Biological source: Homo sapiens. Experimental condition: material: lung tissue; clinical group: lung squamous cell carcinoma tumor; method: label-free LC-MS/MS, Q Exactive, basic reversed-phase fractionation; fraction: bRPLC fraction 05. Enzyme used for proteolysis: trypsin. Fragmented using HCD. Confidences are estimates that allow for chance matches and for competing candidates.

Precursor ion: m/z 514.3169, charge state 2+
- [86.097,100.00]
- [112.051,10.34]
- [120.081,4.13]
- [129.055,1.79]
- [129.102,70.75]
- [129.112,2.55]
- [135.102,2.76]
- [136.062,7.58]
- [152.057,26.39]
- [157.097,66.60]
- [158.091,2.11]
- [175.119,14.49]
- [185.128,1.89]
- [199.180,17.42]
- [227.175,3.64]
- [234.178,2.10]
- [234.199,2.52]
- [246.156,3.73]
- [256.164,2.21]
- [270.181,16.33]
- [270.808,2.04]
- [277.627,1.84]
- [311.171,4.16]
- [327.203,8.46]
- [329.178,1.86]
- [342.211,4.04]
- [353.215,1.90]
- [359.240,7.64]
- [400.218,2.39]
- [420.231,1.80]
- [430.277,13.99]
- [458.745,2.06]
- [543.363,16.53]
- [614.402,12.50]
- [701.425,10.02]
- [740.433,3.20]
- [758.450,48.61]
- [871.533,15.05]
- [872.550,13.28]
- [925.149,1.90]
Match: [+43.0058]-LLGSALALAR, probability 0.99
Modifications: carbamylation on the N-terminus | Chemical formula: C45H82N14O13 | Precursor error: +0.6 ppm | Protein's organism: Homo sapiens | Residues the ladder does not order: none
Assigned peaks:
- [86.097,100.00] (L/I immonium)
- [112.051,10.34] (unknown)
- [120.081,4.13] (unknown)
- [129.055,1.79] (unknown)
- [129.102,70.75] (a1)
- [129.112,2.55] (R immonium)
- [135.102,2.76] (unknown)
- [136.062,7.58] (unknown)
- [152.057,26.39] (unknown)
- [157.097,66.60] (b1)
- [158.091,2.11] (y1-NH3)
- [175.119,14.49] (y1)
- [185.128,1.89] (internal-AL)
- [199.180,17.42] (unknown)
- [227.175,3.64] (unknown)
- [234.178,2.10] (unknown)
- [234.199,2.52] (unknown)
- [246.156,3.73] (y2)
- [256.164,2.21] (internal-ALA)
- [270.181,16.33] (b2)
- [270.808,2.04] (unknown)
- [277.627,1.84] (unknown)
- [311.171,4.16] (unknown)
- [327.203,8.46] (b3)
- [329.178,1.86] (unknown)
- [342.211,4.04] (y3-NH3)
- [353.215,1.90] (unknown)
- [359.240,7.64] (y3)
- [400.218,2.39] (unknown)
- [420.231,1.80] (unknown)
- [430.277,13.99] (y4)
- [458.745,2.06] (unknown)
- [543.363,16.53] (y5)
- [614.402,12.50] (y6)
- [701.425,10.02] (y7)
- [740.433,3.20] (y8-H2O)
- [758.450,48.61] (y8)
- [871.533,15.05] (y9)
- [872.550,13.28] (unknown)
- [925.149,1.90] (unknown)